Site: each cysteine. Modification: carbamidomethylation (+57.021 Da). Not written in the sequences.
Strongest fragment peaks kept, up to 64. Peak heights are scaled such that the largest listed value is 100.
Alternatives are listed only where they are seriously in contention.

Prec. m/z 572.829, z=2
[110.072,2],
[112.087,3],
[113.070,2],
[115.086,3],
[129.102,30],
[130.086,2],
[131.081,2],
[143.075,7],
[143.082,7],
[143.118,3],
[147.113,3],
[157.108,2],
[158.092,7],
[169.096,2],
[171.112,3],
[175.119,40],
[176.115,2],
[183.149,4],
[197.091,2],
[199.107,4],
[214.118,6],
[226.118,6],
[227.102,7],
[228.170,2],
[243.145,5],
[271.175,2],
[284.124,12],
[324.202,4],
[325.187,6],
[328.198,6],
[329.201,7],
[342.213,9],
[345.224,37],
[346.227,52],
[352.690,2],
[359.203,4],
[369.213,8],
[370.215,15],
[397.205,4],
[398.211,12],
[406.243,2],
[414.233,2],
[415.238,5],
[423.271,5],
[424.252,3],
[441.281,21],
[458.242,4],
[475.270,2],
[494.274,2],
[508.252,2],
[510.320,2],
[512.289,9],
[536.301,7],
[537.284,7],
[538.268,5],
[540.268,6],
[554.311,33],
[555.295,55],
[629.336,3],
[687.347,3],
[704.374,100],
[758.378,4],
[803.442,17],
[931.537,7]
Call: VNKVPVTMTR - 99%
Mods: none
Molecular formula: C49H89N15O14S
Share of listed intensity explained: 37%
Backbone bonds with an ion: 5 of 9
Organism: Homo sapiens
Observed mass: 1143.643 Da
Peak assignments: 112.087 is imm(R-NH3); 157.108 is y1-H2O; 158.092 is y1-NH3; 175.119 is y1; 197.091 is b2-NH3; 214.118 is b2; 324.202 is b3-H2O; 325.187 is b3-NH3; 342.213 is b3; 352.690 is y6²⁺; 423.271 is b4-H2O; 424.252 is b4-NH3; 441.281 is b4; 508.252 is y4; 687.347 is y6-NH3; 704.374 is y6; 803.442 is y7; 931.537 is y8

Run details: Sample origin: Homo sapiens. Experimental condition: material: right atrium biopsy; clinical group: mitral valve regurgitation; fraction: 2. For digestion, trypsin was used. The spectra come from Q Exactive, and fragmentation was by HCD.